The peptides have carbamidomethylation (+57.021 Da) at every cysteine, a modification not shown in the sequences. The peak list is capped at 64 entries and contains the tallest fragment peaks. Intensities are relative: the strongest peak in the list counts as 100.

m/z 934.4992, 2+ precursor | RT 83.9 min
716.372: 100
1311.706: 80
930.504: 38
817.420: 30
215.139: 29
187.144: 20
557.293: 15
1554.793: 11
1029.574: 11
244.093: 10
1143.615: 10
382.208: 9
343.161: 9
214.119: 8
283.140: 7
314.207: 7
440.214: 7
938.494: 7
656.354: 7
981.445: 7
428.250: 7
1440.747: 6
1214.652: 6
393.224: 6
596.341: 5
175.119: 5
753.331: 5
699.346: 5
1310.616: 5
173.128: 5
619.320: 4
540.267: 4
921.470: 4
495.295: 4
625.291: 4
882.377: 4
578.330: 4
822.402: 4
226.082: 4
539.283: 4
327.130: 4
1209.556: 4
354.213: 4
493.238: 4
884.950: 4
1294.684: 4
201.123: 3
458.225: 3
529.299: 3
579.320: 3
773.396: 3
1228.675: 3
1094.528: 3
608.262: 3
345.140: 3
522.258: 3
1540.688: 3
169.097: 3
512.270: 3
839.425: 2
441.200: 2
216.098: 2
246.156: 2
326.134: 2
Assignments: int(PA) (169.10) | y_1 (175.12) | a_2 (187.14) | int(VN) (214.12) | b_2 (215.14) | int(NE-CO) (216.10) | int(NE-H2O) (226.08) | int(NE) (244.09) | y_2 (246.16) | int(PAN) (283.14) | b_3 (314.21) | int(VNE) (343.16) | int(PANV) (382.21) | y_3 (393.22) | b_4 (428.25) | int(VNEP) (440.21) | int(PANVL) (495.30) | a_5 (529.30) | b_5-H2O (539.28) | b_5-NH3 (540.27) | b_5 (557.29) | int(PANVLT) (596.34) | y_5 (619.32) | y_12^2 (656.35) | y_6-NH3 (699.35) | y_6 (716.37) | y_7 (817.42) | b_8-NH3 (822.40) | b_8 (839.43) | b_9-NH3 (921.47) | y_8 (930.50) | b_9 (938.49) | y_9 (1029.57) | y_10 (1143.62) | y_11 (1214.65) | y_12-NH3 (1294.68) | y_12 (1311.71) | y_13 (1440.75) | y_14 (1554.79)
Possible sequences:
#1 TLVNEPANVLTPPEFAR | 99%
Mods: none
Monoisotopic mass: 1866.9840 Da
Bonds covered: 14 of 16
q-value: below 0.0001
Protein match: Probable cytosol aminopeptidase (pepA, A0ABX6EDY8)
Neutral mass: 1866.984 Da
Order not fixed by the main ion series: T1-L2, P13-E14

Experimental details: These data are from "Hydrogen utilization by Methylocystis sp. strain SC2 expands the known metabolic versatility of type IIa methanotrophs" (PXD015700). Organism: Methylocystis hydrogenophila. Cell pellets lysed by sonication in 2% sodium deoxycholate with TCEP at 95 °C, alkylated with iodoacetamide, digested with LysC and trypsin, SDC removed with TFA, C18 desalted; label-free LC-MS/MS on Q Exactive. Recorded for this sample: strain: SC2; material: cells. The protein sample was treated with trypsin for digestion. Instrument: Q Exactive.